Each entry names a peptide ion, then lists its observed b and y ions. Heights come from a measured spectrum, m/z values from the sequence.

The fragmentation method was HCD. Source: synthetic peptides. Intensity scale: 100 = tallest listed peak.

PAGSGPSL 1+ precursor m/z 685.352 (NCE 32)
169.097	14	b2
219.134	10	y2
226.119	23	b3
313.151	42	b4
316.187	100	y3
370.172	40	b5
373.208	55	y4
460.240	20	y5
467.225	8	b6
517.262	43	y6
554.257	15	b7
588.299	20	y7

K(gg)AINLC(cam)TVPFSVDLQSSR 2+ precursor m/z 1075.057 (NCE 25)
175.119	1	y1
262.151	2	y2
314.182	7	b2
349.183	4	y3
427.266	19	b3
477.242	4	y4
541.309	7	b4
590.326	7	y5
654.393	17	b5
705.353	9	y6
804.421	2	y7
814.424	7	b6
891.453	7	y8
915.472	6	b7
918.470	1	y16++
1014.540	47	b8
1038.521	2	y9
1111.593	1	b9
1135.574	100	y10
1234.643	9	y11
1258.661	2	b10
1335.690	10	y12
1444.762	2	b12
1495.721	17	y13
1559.789	2	b13
1608.805	6	y14
1672.873	1	b14
1722.848	9	y15
1800.931	1	b15
1835.932	2	y16

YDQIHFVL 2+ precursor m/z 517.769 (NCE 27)
132.102	71	y1
231.170	19	y2
279.098	62	b2
329.153	11	b5++
378.239	3	y3
378.724	4	y6++
402.687	73	b6++
407.156	28	b3
452.222	26	b7++
515.298	40	y4
520.240	4	b4
628.382	21	y5
657.299	44	b5
756.440	59	y6
804.367	95	b6
871.467	84	y7
903.436	100	b7

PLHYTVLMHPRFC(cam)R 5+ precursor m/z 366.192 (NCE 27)
174.605	4	b3++
175.119	7	y1
211.144	2	b2
245.795	4	y5+++
256.137	2	b4++
291.482	4	y6+++
306.661	3	b5++
319.663	5	y4++
335.162	3	y7+++
348.203	14	b3
356.195	2	b6++
368.190	100	y5++
372.857	2	y8+++
405.879	1	y9+++
436.719	29	y6++
482.218	5	y3
502.239	35	y7++
511.266	2	b4
558.781	55	y8++
608.315	15	y9++
612.314	5	b5
658.839	10	y10++
711.382	11	b6
740.371	2	y11++
824.466	6	b7

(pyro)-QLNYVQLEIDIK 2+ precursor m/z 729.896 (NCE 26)
147.113	12	y1
225.123	4	b2
260.197	12	y2
339.166	67	b3
375.224	14	y3
488.308	14	y4
502.230	51	b4
601.298	20	b5
617.350	18	y5
730.435	100	y6
842.441	10	b7
858.493	62	y7
957.562	46	y8
1120.625	6	y9

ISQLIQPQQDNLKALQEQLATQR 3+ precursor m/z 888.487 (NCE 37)
175.119	20	y1
201.123	8	b2
303.178	7	y2
329.182	100	b3
404.225	16	y3
442.266	44	b4
475.262	25	y4
555.350	6	b5
588.346	17	y5
643.365	5	y11++
683.409	3	b6
699.907	1	y12++
716.405	23	y6
756.928	2	y13++
814.442	2	y14++
845.448	25	y7
878.471	10	y15++
942.500	3	y16++
973.506	42	y8
974.529	17	b17++
991.027	43	y17++
1086.590	39	y9
1111.598	3	y19++
1157.627	61	y10
1265.648	1	b11
1285.722	32	y11
1398.806	8	y12
1512.849	10	y13
1627.876	7	y14
1755.935	4	y15
1883.993	2	y16
1981.046	3	y17

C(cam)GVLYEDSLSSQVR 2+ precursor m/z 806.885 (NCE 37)
175.119	13	y1
218.059	49	b2
274.187	3	y2
317.128	100	b3
402.246	1	y3
430.212	6	b4
489.278	6	y4
576.310	12	y5
689.394	7	y6
776.426	38	y7
891.453	26	y8
1020.496	39	y9
1183.559	52	y10
1296.643	30	y11
1395.711	2	y12

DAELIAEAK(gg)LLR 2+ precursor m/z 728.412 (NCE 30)
175.119	7	y1
187.071	16	b2
288.203	5	y2
316.114	64	b3
401.287	5	y3
429.198	47	b4
457.775	2	y7++
514.317	3	y8++
542.282	9	b5
570.859	4	y9++
613.319	5	b6
635.380	2	y10++
643.425	9	y4
714.462	17	y5
742.362	2	b7
813.399	1	b8
843.505	29	y6
914.542	100	y7
1027.626	45	y8
1140.710	11	y9
1269.753	1	y10

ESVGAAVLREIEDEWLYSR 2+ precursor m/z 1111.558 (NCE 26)
175.119	31	y1
262.151	6	y2
425.214	8	y3
538.298	5	y4
724.378	27	y5
749.873	6	b14++
853.420	100	y6
854.439	10	y13++
883.500	10	b9
899.455	5	b16++
968.447	24	y7
1012.542	4	b10
1047.037	80	y18++
1097.490	4	y8
1125.626	4	b11
1210.574	10	y9
1254.669	20	b12
1339.616	11	y10
1369.696	84	b13
1498.738	24	b14
1684.818	8	b15
1797.902	6	b16

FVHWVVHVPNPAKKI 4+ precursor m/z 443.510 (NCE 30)
132.102	23	y1
247.144	18	b2
260.197	48	y2
278.694	63	y5++
285.645	4	b4++
335.206	15	y9+++
368.229	5	y10+++
384.203	34	b3
384.242	81	y7++
388.292	41	y3
433.777	22	y8++
453.243	100	b7++
459.329	23	y4
463.278	11	y12+++
502.306	25	y9++
502.777	45	b8++
508.965	50	y13+++
547.312	4	b14+++
551.303	9	b9++
551.840	7	y10++
556.382	83	y5
570.282	24	b4
601.374	7	y11++
608.325	56	b10++
669.351	43	b5
670.425	6	y6
694.414	10	y12++
767.477	75	y7
866.546	7	y8
905.478	15	b7
1004.547	14	b8

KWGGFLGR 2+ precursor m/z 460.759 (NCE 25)
232.140	2	y2
315.182	7	b2
396.711	4	y7++
549.314	4	y5
606.336	70	y6
792.415	100	y7

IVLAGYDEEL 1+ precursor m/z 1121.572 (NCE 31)
132.102	6	y1
213.160	100	b2
261.145	7	y2
326.244	66	b3
390.187	6	y3
397.281	17	b4
454.302	18	b5
505.214	4	y4
617.366	12	b6
668.277	5	y5
732.393	9	b7
796.336	9	y7
861.435	8	b8
909.420	17	y8

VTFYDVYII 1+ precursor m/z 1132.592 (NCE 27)
201.123	5	b2
245.186	4	y2
348.192	8	b3
511.255	9	b4
626.282	100	b5
725.350	51	b6
888.414	35	b7
1001.498	9	b8